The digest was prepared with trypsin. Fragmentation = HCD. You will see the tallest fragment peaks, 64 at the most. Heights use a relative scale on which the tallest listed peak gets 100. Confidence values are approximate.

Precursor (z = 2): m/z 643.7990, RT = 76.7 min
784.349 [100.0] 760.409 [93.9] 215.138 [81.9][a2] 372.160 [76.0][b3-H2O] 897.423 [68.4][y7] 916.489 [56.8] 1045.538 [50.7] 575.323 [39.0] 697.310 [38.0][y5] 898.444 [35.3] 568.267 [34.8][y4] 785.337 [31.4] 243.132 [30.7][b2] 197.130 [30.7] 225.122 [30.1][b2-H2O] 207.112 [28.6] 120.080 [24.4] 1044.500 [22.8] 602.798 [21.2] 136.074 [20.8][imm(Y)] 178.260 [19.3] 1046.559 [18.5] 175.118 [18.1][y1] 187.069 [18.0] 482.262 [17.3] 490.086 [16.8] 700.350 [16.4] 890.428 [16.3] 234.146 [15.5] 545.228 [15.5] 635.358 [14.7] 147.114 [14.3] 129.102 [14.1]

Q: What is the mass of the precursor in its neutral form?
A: M = (m/z − 1.00728) × 2 = 1285.583 Da.

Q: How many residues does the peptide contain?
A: 10 residues in total.

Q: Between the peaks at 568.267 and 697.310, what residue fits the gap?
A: The step is 129.043; glutamate (E) has residue mass 129.043 and matches it.

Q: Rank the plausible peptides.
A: ELM[Oxidation]LSEYTER
Reliability: 0.99